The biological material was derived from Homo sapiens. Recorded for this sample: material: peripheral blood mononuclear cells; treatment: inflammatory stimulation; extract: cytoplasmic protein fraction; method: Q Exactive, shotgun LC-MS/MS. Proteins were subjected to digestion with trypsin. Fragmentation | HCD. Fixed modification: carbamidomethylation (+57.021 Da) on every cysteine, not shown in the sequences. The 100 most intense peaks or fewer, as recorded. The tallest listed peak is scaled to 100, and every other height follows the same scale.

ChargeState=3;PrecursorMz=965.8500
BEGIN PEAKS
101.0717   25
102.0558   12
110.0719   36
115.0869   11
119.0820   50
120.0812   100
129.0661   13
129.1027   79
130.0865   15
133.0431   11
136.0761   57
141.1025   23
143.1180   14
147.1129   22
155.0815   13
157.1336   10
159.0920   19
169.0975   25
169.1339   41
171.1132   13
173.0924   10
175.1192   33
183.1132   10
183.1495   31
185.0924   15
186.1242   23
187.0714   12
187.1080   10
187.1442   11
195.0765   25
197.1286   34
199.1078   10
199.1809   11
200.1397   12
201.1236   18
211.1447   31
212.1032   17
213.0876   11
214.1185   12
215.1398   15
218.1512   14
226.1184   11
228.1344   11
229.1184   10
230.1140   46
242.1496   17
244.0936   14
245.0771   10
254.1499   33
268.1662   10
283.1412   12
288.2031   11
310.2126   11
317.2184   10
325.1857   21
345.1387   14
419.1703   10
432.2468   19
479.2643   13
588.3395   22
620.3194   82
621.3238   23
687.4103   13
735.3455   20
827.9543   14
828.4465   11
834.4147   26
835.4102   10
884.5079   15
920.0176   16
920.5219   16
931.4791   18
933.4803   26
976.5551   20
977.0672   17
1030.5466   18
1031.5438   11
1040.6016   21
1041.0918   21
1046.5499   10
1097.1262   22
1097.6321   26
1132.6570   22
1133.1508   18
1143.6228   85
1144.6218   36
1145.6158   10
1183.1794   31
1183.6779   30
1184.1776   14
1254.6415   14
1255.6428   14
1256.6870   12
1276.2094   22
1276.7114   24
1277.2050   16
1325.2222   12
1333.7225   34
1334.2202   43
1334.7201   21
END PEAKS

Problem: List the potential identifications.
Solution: TQDGETALQLAIRNQLPLVVDAICTR 0.99

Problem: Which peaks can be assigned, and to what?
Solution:
101.0717 → immonium Q
102.0558 → immonium E
133.0431 → immonium C(cam)
175.1192 → y1
212.1032 → b2-H2O
213.0876 → b2-NH3
230.1140 → b2
310.2126 → int PLV
345.1387 → b3
419.1703 → y3-NH3
620.3194 → y5
621.3238 → y5 isotope
735.3455 → y6
827.9543 → y14^2
834.4147 → y7
884.5079 → y15^2
920.0176 → y16^2
920.5219 → y16^2 isotope
933.4803 → y8
976.5551 → y17^2
1040.6016 → y18^2
1046.5499 → y9
1097.1262 → y19^2
1097.6321 → y19^2 isotope
1132.6570 → y20^2
1133.1508 → y20^2 isotope
1143.6228 → y10
1144.6218 → y10 isotope
1145.6158 → y10 2nd isotope
1183.1794 → y21^2
1183.6779 → y21^2 isotope
1184.1776 → y21^2 2nd isotope
1256.6870 → y11
1276.2094 → y23^2
1276.7114 → y23^2 isotope
1277.2050 → y23^2 2nd isotope
1325.2222 → y24-NH3^2
1333.7225 → y24^2
1334.2202 → y24^2 isotope
1334.7201 → y24^2 2nd isotope

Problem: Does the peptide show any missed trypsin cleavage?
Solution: 1 missed, following R13.

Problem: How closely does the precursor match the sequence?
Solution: m/z (calc) = 965.8501; error = -0.1 ppm.

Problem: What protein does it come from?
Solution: Rabankyrin-5 (ANKFY1, Q9P2R3), residues 652 to 677.

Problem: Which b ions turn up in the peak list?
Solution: b2 and b3.